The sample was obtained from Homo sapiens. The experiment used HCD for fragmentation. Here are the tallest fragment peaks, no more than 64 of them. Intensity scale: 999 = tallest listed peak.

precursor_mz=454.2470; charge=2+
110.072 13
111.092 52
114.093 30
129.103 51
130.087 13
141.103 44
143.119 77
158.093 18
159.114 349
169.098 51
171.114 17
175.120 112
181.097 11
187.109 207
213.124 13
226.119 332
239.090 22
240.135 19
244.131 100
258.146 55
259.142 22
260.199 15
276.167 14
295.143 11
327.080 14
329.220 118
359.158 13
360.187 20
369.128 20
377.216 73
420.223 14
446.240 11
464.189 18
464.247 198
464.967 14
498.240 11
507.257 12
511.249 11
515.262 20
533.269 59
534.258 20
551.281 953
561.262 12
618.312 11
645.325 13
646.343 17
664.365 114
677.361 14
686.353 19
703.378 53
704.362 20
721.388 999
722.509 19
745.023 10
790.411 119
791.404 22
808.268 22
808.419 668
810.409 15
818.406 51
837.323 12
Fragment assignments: GL-28 internal 143.119 | y1-17 158.093 | a2 159.114 | b2-18 169.098 | GL internal 171.114 | y1 175.120 | b2 187.109 | b3-18 226.119 | SGL-18 internal 240.135 | b3 244.131 | SGL internal 258.146 | y2-17 259.142 | y2 276.167 | y3-17 360.187 | y3 377.216 | y4-18 446.240 | y4 464.247 | y5-18 533.269 | y5-17 534.258 | y5 551.281 | y6 664.365 | y7-18 703.378 | y7-17 704.362 | y7 721.388 | y8-18 790.411 | y8 808.419
Peptide: VSGLSSTTR
Match confidence: 0.99
Alternative assignments: none
Mods: none
Elemental formula: C36H66N12O15
Theoretical neutral mass: 906.4771 Da
Error: +2.6 ppm
Matched intensity: 86%
Bonds covered: 8 of 8
Observed mass: 906.479 Da